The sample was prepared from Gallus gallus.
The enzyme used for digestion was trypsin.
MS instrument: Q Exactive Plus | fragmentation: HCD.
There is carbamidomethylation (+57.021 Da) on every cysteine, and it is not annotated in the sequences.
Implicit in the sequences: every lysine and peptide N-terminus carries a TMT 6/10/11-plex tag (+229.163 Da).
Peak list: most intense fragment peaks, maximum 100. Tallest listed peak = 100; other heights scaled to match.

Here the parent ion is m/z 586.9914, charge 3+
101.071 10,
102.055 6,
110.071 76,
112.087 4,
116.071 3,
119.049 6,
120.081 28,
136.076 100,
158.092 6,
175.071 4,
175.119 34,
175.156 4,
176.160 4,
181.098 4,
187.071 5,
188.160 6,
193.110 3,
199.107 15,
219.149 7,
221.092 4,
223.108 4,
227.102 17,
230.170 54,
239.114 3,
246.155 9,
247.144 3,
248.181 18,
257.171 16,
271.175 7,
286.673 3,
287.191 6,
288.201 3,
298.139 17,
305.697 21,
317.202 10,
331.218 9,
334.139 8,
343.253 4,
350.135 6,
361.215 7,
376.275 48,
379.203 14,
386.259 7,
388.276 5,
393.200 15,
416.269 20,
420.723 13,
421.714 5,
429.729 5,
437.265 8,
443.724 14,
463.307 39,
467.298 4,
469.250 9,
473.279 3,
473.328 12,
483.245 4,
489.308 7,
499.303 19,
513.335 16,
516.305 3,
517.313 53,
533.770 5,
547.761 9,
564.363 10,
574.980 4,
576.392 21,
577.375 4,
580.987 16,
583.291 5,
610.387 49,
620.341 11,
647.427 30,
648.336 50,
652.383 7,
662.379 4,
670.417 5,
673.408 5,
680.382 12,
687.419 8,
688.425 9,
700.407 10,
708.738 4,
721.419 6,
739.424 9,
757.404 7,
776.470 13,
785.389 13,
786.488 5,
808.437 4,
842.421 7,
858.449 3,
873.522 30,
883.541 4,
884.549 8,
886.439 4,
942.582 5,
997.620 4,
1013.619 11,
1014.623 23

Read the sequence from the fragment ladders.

From precursor m/z 586.9914 and charge 3+, the neutral mass comes to 1757.952 Da.

In the y series, reading runs from the C-terminus and begins at water plus a proton (19.018):
y1 376.275: +357.257 = K(+229.16)
y2 463.307: +87.032 = S
y3 576.392: +113.085 = L/I
y4 647.427: +71.035 = A
y5 776.470: +129.043 = E
y6 873.522: +97.052 = P
Subtracting the last y ion from MH+: 885.44 = an unassigned stretch

b series (read from the N-terminus; start 1.007, a proton):
b1 331.218: +330.211 = T with the terminal +229.16
b3 648.336: +317.118 = a gap that may be M + W (this step gives no order)
b4 785.389: +137.053 = H
b5 886.439: +101.050 = T

Sequence with mass gaps: T<317.118>HTPEALSK. Each L may be isoleucine.

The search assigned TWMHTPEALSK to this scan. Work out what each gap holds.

WM accounts for the 317.118 gap (calc. 317.120).
The peptide's calculated mass is 1757.954 Da.

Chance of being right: 0.99
Fragment ions: immonium E at 102.055, immonium H at 110.071, intact tag at 230.170, PEA internal at 298.139, b1 at 331.218, y1 at 376.275, b4^2 at 393.200, y6^2 at 437.265, b5^2 at 443.724, y2 at 463.307, b6-H2O^2 at 483.245, y3 at 576.392, precursor-H2O^3 at 580.987, b8-H2O^2 at 583.291, a3 at 620.341, y4 at 647.427, b3 at 648.336, a4 at 757.404, y5 at 776.470, b4 at 785.389, a5 at 858.449, y6 at 873.522, b5 at 886.439